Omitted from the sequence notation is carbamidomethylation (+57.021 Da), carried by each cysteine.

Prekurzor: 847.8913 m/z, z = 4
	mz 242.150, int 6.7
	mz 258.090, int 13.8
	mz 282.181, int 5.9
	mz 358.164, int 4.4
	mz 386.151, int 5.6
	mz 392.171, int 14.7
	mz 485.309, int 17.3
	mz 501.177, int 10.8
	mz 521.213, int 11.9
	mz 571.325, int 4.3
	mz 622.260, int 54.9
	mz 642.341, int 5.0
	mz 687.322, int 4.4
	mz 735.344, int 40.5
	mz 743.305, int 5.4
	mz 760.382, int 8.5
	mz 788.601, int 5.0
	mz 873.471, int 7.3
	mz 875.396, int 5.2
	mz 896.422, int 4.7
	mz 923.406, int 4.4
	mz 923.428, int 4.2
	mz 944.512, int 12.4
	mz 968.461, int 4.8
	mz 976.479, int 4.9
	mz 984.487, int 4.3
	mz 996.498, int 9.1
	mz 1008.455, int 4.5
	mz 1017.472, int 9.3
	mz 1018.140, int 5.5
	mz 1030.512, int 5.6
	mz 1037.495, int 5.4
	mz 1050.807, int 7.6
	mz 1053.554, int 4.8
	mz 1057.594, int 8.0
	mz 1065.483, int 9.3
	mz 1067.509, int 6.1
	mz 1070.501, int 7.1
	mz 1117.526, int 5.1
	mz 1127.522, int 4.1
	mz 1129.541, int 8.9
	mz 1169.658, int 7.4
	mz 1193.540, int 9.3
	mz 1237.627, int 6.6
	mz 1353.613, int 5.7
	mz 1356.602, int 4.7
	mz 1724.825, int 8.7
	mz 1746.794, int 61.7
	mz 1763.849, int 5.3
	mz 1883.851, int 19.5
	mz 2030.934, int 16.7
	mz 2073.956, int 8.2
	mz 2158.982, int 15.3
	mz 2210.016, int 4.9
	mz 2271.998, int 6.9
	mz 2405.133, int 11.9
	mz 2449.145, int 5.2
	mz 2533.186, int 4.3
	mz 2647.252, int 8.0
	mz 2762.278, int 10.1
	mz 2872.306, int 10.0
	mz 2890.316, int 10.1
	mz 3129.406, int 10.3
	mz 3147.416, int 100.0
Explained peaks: none
Best hit: none found
Neutral mass: 3387.536 Da

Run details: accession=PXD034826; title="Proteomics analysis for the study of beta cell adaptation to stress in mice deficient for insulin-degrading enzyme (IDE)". The sample was prepared from Mus musculus. Recorded for this sample: strain: NOD; material: pancreatic islets. The protease used was trypsin. The instrument was timsTOF. Fragment m/z values are singly charged equivalents where a charge could be assigned, and as recorded otherwise.